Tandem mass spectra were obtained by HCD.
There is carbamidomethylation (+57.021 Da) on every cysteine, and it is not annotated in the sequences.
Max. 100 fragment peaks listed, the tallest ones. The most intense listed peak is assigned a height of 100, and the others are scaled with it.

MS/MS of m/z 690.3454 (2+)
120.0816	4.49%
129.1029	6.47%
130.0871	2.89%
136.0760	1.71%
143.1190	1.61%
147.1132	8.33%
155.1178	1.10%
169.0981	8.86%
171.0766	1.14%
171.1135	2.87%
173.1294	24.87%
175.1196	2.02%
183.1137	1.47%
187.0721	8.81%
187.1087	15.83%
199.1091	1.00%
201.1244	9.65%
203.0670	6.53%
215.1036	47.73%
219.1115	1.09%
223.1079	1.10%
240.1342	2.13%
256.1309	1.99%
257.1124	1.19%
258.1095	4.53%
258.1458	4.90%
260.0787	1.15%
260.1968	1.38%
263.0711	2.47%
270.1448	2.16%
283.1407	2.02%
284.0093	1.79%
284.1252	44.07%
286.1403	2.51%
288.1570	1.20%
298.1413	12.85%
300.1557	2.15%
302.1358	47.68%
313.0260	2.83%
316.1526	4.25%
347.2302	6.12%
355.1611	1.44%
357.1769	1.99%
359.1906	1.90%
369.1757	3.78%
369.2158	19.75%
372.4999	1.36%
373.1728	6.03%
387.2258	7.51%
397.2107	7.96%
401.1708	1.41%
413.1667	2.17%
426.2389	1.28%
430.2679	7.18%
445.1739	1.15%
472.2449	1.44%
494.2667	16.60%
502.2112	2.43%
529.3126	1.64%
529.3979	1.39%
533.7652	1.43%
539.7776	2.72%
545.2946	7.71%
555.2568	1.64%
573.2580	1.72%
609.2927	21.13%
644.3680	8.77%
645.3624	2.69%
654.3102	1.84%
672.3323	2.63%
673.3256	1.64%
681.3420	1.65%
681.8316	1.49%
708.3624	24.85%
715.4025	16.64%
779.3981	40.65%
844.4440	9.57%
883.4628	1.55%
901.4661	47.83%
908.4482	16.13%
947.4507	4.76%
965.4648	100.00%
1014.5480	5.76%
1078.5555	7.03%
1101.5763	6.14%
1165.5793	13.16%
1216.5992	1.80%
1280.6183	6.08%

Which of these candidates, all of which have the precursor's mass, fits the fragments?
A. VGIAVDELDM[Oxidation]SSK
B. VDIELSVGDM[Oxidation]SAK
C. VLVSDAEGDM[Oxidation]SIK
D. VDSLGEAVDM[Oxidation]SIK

Select D (VDSLGEAVDM[Oxidation]SIK). Matched b and y fragment ions: 2 for A, 4 for B, 6 for C and 16 for D.

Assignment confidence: confident, 99%
Fragment ions: 129.1029 -> y1-H2O, 130.0871 -> y1-NH3, 143.1190 -> internal LG-CO, 147.1132 -> y1, 171.1135 -> internal LG, 173.1294 -> internal SL-CO, 183.1137 -> internal SL-H2O, 187.0721 -> internal GE, 187.1087 -> a2, 201.1244 -> internal SL, 203.0670 -> internal DS, 215.1036 -> b2, 240.1342 -> internal SLG-H2O, 258.1095 -> internal GEA, 258.1458 -> internal SLG, 260.1968 -> y2, 263.0711 -> internal DM[Oxidation], 284.1252 -> b3-H2O, 286.1403 -> internal AVD, 298.1413 -> internal DSL-H2O, 300.1557 -> internal LGE, 302.1358 -> b3, 316.1526 -> internal DSL, 347.2302 -> y3, 357.1769 -> internal GEAV, 373.1728 -> internal DSLG, 397.2107 -> b4-H2O, 430.2679 -> y4-CH4SO, 472.2449 -> b5, 494.2667 -> y4, 539.7776 -> y10++, 545.2946 -> y5-CH4SO, 609.2927 -> y5, 644.3680 -> y6-CH4SO, 654.3102 -> b7-H2O, 681.3420 -> p-H2O++, 681.8316 -> p-NH3++, 708.3624 -> y6, 715.4025 -> y7-CH4SO, 779.3981 -> y7, 844.4440 -> y8-CH4SO, 901.4661 -> y9-CH4SO, 908.4482 -> y8, 947.4507 -> y9-H2O, 965.4648 -> y9, 1014.5480 -> y10-CH4SO, 1078.5555 -> y10, 1101.5763 -> y11-CH4SO, 1165.5793 -> y11, 1280.6183 -> y12